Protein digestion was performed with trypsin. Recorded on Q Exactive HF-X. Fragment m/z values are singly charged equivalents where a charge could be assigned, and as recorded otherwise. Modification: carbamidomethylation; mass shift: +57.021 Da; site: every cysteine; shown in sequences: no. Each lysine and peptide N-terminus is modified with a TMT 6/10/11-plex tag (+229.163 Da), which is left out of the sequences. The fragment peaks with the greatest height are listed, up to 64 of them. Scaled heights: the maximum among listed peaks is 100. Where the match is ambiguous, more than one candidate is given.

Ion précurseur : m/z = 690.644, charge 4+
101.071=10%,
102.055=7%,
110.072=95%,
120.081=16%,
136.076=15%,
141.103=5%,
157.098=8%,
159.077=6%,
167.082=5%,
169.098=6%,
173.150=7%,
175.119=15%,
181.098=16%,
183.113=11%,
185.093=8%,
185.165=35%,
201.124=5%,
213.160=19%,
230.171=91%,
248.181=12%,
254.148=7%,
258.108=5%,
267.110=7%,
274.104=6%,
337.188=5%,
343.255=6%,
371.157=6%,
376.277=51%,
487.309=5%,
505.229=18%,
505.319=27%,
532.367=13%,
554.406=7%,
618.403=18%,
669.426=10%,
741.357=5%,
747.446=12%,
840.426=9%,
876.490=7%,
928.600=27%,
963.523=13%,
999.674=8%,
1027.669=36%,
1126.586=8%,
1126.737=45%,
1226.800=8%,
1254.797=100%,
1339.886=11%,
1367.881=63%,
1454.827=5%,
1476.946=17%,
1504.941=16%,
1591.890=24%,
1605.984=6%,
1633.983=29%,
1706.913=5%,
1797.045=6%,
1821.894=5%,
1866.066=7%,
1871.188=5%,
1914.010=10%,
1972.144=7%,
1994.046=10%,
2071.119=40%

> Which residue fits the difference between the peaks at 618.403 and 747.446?
The two peaks differ by 129.043; this matches glutamate (E), residue mass 129.043.

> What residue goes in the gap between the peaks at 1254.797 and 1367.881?
Gap: 113.084 | Match: leucine or isoleucine (L/I) | Residue mass: 113.084

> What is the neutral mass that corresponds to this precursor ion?
Result 2758.547 Da; calc: (m/z − 1.00728) × 4.

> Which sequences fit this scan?
INNKVVQLHEYSEELEK
Confidence: 99%

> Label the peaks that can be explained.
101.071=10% [imm. Q],
102.055=7% [imm. E],
110.072=95% [imm. H],
120.081=16% [?],
136.076=15% [imm. Y],
141.103=5% [?],
157.098=8% [?],
159.077=6% [?],
167.082=5% [?],
169.098=6% [?],
173.150=7% [?],
175.119=15% [?],
181.098=16% [?],
183.113=11% [?],
185.093=8% [?],
185.165=35% [?],
201.124=5% [?],
213.160=19% [?],
230.171=91% [tag ion],
248.181=12% [?],
254.148=7% [?],
258.108=5% [?],
267.110=7% [internal-HE],
274.104=6% [?],
337.188=5% [?],
343.255=6% [b1],
371.157=6% [?],
376.277=51% [y1],
487.309=5% [y2-H2O],
505.229=18% [?],
505.319=27% [y2],
532.367=13% [?],
554.406=7% [?],
618.403=18% [y3],
669.426=10% [?],
741.357=5% [?],
747.446=12% [y4],
840.426=9% [?],
876.490=7% [y5],
928.600=27% [b4],
963.523=13% [y6],
999.674=8% [a5],
1027.669=36% [b5],
1126.586=8% [y7],
1126.737=45% [b6],
1226.800=8% [a7],
1254.797=100% [b7],
1339.886=11% [a8],
1367.881=63% [b8],
1454.827=5% [?],
1476.946=17% [a9],
1504.941=16% [b9],
1591.890=24% [?],
1605.984=6% [a10],
1633.983=29% [b10],
1706.913=5% [?],
1797.045=6% [b11],
1821.894=5% [?],
1866.066=7% [b12-H2O],
1871.188=5% [?],
1914.010=10% [?],
1972.144=7% [?],
1994.046=10% [?],
2071.119=40% [?]

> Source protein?
Structural maintenance of chromosomes protein 1A (SMC1A, Q14683), residues 107 to 123.

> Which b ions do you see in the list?
b1, b4, b5, b6, b7, b8, b9, b10 and b11.

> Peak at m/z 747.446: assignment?
Ion y4 is the peak at m/z 747.446: the last 4 residues (ELEK), charge 1+.

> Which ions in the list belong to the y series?
y1, y2, y3, y4, y5, y6 and y7.